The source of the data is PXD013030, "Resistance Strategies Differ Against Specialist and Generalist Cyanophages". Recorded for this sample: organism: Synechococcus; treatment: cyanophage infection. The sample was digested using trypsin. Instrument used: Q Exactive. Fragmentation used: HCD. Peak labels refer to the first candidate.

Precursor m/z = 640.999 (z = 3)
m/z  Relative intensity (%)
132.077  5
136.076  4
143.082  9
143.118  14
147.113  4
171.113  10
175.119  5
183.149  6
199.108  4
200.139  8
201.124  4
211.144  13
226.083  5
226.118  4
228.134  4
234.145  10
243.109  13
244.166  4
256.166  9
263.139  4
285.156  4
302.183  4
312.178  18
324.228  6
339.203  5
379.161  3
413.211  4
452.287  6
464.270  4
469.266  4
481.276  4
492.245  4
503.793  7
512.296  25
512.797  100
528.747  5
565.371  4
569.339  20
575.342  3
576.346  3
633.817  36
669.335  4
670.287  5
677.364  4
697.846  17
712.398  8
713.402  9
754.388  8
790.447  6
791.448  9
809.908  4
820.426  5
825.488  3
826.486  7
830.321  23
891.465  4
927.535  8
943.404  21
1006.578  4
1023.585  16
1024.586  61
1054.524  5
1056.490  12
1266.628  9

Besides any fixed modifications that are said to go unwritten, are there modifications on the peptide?
Reportable modification: yes; carbamidomethylation on C12.

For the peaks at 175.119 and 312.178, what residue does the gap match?
The two peaks differ by 137.059; this matches histidine (H), residue mass 137.059.

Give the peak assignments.
175.119 = y1 +R, 312.178 = y2 +H, 670.287 = y5 +NED, 830.321 = y6 +C(cam), 943.404 = y7 +I, 1056.490 = y8 +L, 528.747 = y8++, 1266.628 = y10 +PL, 633.817 = y10++, 669.335 = y11++ +A, 171.113 = b2 +GL, 285.156 = b3 +N, 809.908 = y14-H2O++, 143.118 = a2, 324.228 = internal PLL

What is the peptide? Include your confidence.
GLNGLEAPLLIC(cam)NEDHR
Estimated probability: 90%

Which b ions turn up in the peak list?
b2 and b3.

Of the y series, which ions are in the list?
y1, y2, y5, y6, y7, y8, y10 and y11.